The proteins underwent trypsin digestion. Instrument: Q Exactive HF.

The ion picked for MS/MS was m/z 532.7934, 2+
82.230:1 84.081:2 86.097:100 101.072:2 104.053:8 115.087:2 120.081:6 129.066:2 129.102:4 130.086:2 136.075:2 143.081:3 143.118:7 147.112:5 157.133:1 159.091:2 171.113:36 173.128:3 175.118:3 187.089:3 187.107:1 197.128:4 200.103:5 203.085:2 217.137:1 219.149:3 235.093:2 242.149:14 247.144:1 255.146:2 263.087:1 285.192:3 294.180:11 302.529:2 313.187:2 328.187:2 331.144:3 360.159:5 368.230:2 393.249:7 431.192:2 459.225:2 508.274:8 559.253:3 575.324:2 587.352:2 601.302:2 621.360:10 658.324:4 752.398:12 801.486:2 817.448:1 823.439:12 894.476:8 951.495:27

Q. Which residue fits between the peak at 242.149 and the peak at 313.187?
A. Gap: 71.038 | Match: alanine (A) | Residue mass: 71.037

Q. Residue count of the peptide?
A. Residues: 10.

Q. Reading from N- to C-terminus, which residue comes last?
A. Lysine, symbol K.

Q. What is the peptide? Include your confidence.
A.
  IGAAMLDVFK	99%

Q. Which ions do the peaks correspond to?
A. 84.081 = imm(K-NH3), 86.097 = imm(L/I), 101.072 = int(GA-CO), 104.053 = imm(M), 115.087 = int(AA-CO), 120.081 = imm(F), 129.066 = int(GA), 129.102 = y1-H2O, 130.086 = y1-NH3, 143.081 = int(AA), 143.118 = a2, 147.112 = y1, 171.113 = b2, 200.103 = int(GAA), 203.085 = int(AM), 219.149 = int(VF-CO), 242.149 = b3, 247.144 = int(VF), 285.192 = a4, 294.180 = y2, 313.187 = b4, 328.187 = int(LDV), 331.144 = int(GAAM), 360.159 = int(MLD), 393.249 = y3, 431.192 = int(AMLD), 459.225 = int(MLDV), 508.274 = y4, 621.360 = y5, 752.398 = y6, 823.439 = y7, 894.476 = y8, 951.495 = y9